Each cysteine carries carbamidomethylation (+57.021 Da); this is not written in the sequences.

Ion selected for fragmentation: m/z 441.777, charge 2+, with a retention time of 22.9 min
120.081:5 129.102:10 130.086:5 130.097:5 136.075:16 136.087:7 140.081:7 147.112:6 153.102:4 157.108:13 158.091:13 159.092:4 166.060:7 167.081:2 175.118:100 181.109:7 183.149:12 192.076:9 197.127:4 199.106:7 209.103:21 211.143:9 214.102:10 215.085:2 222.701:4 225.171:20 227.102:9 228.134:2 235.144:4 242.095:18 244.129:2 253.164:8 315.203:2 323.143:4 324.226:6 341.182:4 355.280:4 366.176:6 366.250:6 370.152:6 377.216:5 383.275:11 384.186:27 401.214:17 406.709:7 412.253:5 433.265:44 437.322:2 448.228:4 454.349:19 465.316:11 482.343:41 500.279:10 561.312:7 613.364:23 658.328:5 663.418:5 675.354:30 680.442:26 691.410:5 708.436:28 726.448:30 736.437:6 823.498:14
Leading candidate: RLIVPER (99%)
Elemental formula: C39H71N13O10
Cleavages seen: 5 of 6
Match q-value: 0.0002
Species: Mus musculus
Fragment ions: 157.108 [y1-H2O], 158.091 [y1-NH3], 175.118 [y1], 197.127 [int(VP)], 199.106 [int(PE-CO)], 227.102 [int(PE)], 253.164 [b2-NH3], 355.280 [a3], 366.250 [b3-NH3], 383.275 [b3], 384.186 [y3-NH3], 401.214 [y3], 433.265 [parent-NH3++], 454.349 [a4], 465.316 [b4-NH3], 482.343 [b4], 500.279 [y4], 613.364 [y5], 680.442 [a6], 691.410 [b6-NH3], 708.436 [b6], 726.448 [y6]
Looks chimeric with: AHNIWSR, 2+, precursor 442.23. Ions: 209.103 [b2], 323.143 [b3], 448.228 [y3], 561.312 [y4], 675.354 [y5]

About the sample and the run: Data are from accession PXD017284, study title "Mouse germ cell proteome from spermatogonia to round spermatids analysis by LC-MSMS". Sample: Mus musculus. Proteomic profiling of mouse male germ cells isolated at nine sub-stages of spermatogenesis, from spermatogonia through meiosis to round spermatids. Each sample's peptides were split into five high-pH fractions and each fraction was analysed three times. Sample details: material: male germ cells; fraction: fraction 4. Peptides were generated by digestion with trypsin. The peptide ions were fragmented by HCD; the mass spectrometer was Q Exactive HF.